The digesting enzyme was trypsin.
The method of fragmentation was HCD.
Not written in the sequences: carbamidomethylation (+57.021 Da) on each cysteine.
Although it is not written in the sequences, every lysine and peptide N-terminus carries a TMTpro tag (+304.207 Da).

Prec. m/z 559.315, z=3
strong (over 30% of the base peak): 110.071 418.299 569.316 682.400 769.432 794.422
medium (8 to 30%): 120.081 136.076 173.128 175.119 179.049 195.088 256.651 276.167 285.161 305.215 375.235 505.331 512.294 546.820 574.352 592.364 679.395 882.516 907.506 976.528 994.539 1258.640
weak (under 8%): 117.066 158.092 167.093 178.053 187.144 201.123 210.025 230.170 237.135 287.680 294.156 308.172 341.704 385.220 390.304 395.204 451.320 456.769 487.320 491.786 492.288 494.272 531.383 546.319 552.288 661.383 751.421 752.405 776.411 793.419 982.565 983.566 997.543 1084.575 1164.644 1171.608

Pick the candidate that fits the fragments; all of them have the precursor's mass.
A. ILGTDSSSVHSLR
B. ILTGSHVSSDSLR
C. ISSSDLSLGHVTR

C. For the b and y ions, the match counts are 9 for A, 6 for B and 24 for C.

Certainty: near certain, 99%
What each peak is: 794.422: b5, 569.316: y5, 110.071: imm(H), 769.432: y7, 682.400: y6, 418.299: b1, 175.119: y1, 505.331: b2, 375.235: y3, 512.294: y4, 976.528: b7-H2O, 882.516: y8, 256.651: y4 2+, 994.539: b7, 592.364: b3, 195.088: int(GH), 285.161: y5 2+, 1258.640: y12, 276.167: y2, 679.395: b4, 907.506: b6, 574.352: b3-H2O, 305.215: whole tag, 173.128: int(LS-CO), 661.383: b4-H2O, 201.123: int(LS), 487.320: b2-H2O, 997.543: y9, 294.156: int(GHV), 390.304: a1, 395.204: int(SLGH), 385.220: y7 2+, 341.704: y6 2+, 776.411: b5-H2O, 158.092: y1-NH3, 552.288: y5-NH3, 1164.644: b9, 1084.575: y10, 308.172: int(LGH), 167.093: int(GH-CO), 752.405: y7-NH3, 237.135: int(HV), 1171.608: y11